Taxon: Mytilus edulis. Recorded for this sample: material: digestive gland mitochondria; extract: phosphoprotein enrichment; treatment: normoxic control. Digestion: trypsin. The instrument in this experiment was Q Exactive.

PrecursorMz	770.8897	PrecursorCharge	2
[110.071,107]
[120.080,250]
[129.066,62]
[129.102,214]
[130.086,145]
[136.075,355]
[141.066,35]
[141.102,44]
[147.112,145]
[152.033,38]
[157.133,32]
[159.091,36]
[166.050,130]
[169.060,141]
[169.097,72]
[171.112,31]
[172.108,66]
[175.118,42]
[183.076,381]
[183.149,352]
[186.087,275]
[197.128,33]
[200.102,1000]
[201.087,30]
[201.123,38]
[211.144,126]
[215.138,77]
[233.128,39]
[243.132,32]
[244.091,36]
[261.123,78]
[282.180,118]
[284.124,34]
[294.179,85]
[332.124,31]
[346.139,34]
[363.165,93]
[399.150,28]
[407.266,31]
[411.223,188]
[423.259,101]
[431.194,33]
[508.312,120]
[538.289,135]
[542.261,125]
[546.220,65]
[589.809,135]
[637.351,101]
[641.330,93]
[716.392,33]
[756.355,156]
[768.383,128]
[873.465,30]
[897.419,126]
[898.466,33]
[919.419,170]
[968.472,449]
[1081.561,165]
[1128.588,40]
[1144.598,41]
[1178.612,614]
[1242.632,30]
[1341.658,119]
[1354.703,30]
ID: AQYPIAEMVDYLK (confident, 99%)
Modifications: none
Molecular formula: C71H109N15O21S
Calculated mass: 1539.7643 Da
Share of listed intensity explained: 70%
Bond coverage: 9 of 12
From protein: proton-translocating NAD(P)(+) transhydrogenase (MEDL_67650, A0A8S3VGK0)
Species: Mytilus edulis
Neutral mass: 1539.765 Da
Annotated peaks:
ion	m/z
y1-H2O	129.102
y1-NH3	130.086
imm. Y	136.075
y1	147.112
a2	172.108
b2-NH3	183.076
int PI-CO	183.149
b2	200.102
int AE	201.087
int PI	211.144
int YP-CO	233.128
int YP	261.123
int PIA	282.180
int AEM	332.124
b3-NH3	346.139
b3	363.165
int PIAE	411.223
y3	423.259
int AEMV	431.194
y4	538.289
int PIAEM	542.261
y10++	589.809
y5	637.351
int PIAEMV	641.330
b7-NH3	756.355
y6	768.383
y8	968.472
y9	1081.561
y10	1178.612
y11	1341.658